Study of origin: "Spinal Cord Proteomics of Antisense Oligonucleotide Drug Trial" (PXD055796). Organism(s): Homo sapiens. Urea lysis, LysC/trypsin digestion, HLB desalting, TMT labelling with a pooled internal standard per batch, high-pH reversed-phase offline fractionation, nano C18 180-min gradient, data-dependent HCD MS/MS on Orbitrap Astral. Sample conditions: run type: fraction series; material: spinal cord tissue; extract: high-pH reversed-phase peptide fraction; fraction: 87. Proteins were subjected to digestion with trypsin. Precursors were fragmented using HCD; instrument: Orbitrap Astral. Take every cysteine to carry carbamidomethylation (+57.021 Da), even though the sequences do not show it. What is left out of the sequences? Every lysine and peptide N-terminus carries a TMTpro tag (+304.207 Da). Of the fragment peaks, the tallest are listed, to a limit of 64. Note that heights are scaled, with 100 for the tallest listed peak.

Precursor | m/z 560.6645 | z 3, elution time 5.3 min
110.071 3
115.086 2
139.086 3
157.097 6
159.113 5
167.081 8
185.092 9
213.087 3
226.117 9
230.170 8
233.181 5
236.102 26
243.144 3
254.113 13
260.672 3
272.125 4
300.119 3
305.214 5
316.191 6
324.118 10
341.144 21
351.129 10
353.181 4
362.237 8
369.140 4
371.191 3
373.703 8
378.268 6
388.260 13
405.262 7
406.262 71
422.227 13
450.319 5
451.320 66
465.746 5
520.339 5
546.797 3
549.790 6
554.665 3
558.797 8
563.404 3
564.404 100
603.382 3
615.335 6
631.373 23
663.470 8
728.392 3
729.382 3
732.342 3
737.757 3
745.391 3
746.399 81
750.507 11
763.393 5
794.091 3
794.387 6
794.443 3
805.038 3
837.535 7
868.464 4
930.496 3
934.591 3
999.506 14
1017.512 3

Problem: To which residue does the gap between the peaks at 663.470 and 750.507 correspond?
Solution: Peak-to-peak difference 87.037; matches serine (S), residue mass 87.032.

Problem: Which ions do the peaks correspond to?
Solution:
mz,ion
451.32,y1 +K
564.40,y2 +L
663.47,y3 +V
750.51,y4 +S
837.54,y5 +S
934.59,y6 +P
406.26,b1 +T
631.37,b3 +PQ
746.40,b4 +D
1017.51,b7 +PSS
728.39,b4-18
999.51,b7-18
378.27,a1
603.38,a3
554.67,p-18^3
157.10,PS-28 internal
167.08,PS-18 internal
185.09,PS internal
213.09,DP internal
226.12,PQ internal
254.11,PSS-18 internal
272.13,PSS internal
300.12,DPS internal
341.14,PQD internal
371.19,PSSV internal
305.21,intact tag

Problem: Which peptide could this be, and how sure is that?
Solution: TPQDPSSVLK, 99%